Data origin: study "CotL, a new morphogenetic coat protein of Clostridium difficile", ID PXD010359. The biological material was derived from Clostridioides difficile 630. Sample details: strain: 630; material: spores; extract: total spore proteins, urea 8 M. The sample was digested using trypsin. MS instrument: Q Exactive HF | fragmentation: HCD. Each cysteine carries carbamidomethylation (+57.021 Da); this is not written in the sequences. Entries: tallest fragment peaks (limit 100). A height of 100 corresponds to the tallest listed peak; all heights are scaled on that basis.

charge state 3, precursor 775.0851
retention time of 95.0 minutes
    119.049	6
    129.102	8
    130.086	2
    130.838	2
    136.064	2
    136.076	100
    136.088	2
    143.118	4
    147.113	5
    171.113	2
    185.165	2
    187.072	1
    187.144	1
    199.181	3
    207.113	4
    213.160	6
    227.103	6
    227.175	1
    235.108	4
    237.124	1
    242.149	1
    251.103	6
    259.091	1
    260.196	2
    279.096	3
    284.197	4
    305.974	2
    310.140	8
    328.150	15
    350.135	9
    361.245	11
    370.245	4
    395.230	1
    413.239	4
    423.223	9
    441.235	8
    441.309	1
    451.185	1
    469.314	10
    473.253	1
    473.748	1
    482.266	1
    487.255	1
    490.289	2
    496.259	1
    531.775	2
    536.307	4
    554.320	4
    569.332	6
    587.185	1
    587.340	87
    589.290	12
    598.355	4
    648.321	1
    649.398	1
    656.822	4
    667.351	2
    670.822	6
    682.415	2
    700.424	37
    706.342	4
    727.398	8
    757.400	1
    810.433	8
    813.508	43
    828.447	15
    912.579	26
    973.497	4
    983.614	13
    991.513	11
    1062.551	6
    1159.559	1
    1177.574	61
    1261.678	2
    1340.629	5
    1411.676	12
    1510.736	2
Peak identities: 147.113 = y1+ | 260.196 = y2+ | 361.245 = y3+ | 490.289 = y4+ | 587.340 = y5+ | 700.424 = y6+ | 813.508 = y7+ | 912.579 = y8+ | 983.614 = y9+ | 370.245 = b4+ | 469.314 = b5+ | 598.355 = b6+ | 727.398 = b7+ | 828.447 = b8+ | 991.513 = b9+ | 496.259 = b9++ | 1062.551 = b10+ | 531.775 = b10++ | 1177.574 = b11+ | 589.290 = b11++ | 1340.629 = b12+ | 670.822 = b12++ | 1411.676 = b13+ | 706.342 = b13++ | 1510.736 = b14+ | 129.102 = y1-H2O+ | 130.086 = y1-NH3+ | 569.332 = y5-H2O+ | 682.415 = y6-H2O+ | 810.433 = b8-H2O+ | 973.497 = b9-H2O+ | 487.255 = b9-H2O++ | 1159.559 = b11-H2O+ | 143.118 = internal GL-CO | 171.113 = internal GL | 185.165 = internal VL-CO | 187.072 = internal AD | 199.181 = internal LI-CO | 207.113 = internal YA-CO | 213.160 = internal VL | 227.103 = internal PE | 227.175 = internal LI | 235.108 = internal YA | 242.149 = internal GLA | 251.103 = internal DY-CO | 259.091 = internal EE | 279.096 = internal DY | 284.197 = internal LAV | 310.140 = internal PET-H2O | 328.150 = internal PET | 350.135 = internal YAD | 413.239 = internal LAVE | 441.235 = internal IPET | 451.185 = internal TYAD | 136.076 = Imm-Y
Shortlist:
- KGLAVEETYADYAVLIPETIK [firm]
Chemical formula: C107H171N23O34
Calculated monoisotopic mass: 2322.2359 Da
Precursor error: -1.0 ppm
Explained intensity: 92%
Cleavages seen: 17 of 20
Protein: 4-hydroxybutyrate dehydrogenase (4-hydroxybutanoate:NAD+ oxidoreductase) (4hbD, Q185L3)
Position in protein: 149-169
Organism: Clostridioides difficile